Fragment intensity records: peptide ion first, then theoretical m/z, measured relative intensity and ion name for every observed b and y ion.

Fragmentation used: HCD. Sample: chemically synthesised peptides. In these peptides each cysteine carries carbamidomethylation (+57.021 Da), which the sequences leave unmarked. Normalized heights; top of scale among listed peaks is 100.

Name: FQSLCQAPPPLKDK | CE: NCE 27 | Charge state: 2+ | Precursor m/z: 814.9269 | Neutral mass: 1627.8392
mass,rel_int,Annotation
147.113,5,y(1)
262.140,10,y(2)
276.134,26,b(2)
363.166,12,b(3)
390.235,6,y(3)
476.250,2,b(4)
503.319,2,y(4)
577.305,5,y(10)++
600.372,10,y(5)
633.847,6,y(11)++
636.281,2,b(5)
677.363,30,y(12)++
697.424,19,y(6)
741.393,5,y(13)++
741.874,6,b(13)++
764.340,3,b(6)
794.477,100,y(7)
835.377,16,b(7)
865.514,21,y(8)
932.429,3,b(8)
993.573,9,y(9)
1029.482,1,b(9)
1153.603,25,y(10)
1266.688,7,y(11)
1353.719,27,y(12)
1482.741,3,b(13)

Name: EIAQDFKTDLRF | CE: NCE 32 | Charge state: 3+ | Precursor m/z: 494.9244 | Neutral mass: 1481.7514
mass,rel_int,Annotation
166.086,11,y(1)
218.139,3,y(3)++
243.134,4,b(2)
322.187,4,y(2)
390.224,20,y(6)++
435.271,100,y(3)
463.758,33,y(7)++
521.272,40,y(8)++
550.298,21,y(4)
585.301,21,y(9)++
620.820,95,y(10)++
651.346,69,y(5)
677.362,4,y(11)++
779.441,27,y(6)
926.509,16,y(7)
1041.536,21,y(8)

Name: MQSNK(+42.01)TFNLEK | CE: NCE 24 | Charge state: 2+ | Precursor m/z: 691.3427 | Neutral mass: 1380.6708
mass,rel_int,Annotation
147.113,8,y(1)
260.106,54,b(2)
276.155,7,y(2)
347.138,8,b(3)
389.239,5,y(3)
461.181,2,b(4)
503.282,9,y(4)
561.793,6,y(9)++
625.822,13,y(10)++
631.287,7,b(5)
650.351,10,y(5)
732.334,1,b(6)
751.398,18,y(6)
879.403,1,b(7)
921.504,10,y(7)
993.446,2,b(8)
1035.547,15,y(8)
1106.530,3,b(9)
1122.579,100,y(9)
1235.573,3,b(10)
1250.638,4,y(10)

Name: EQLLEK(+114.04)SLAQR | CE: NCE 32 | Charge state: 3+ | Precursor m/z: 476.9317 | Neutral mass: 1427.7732
mass,rel_int,Annotation
175.119,25,y(1)
187.611,1,y(3)++
258.108,20,b(2)
303.178,20,y(2)
371.193,7,b(3)
374.215,100,y(3)
408.738,8,y(6)++
484.277,2,b(4)
487.299,46,y(4)
574.331,75,y(5)
613.319,2,b(5)
816.469,7,y(6)
945.511,6,y(7)
1058.595,1,y(8)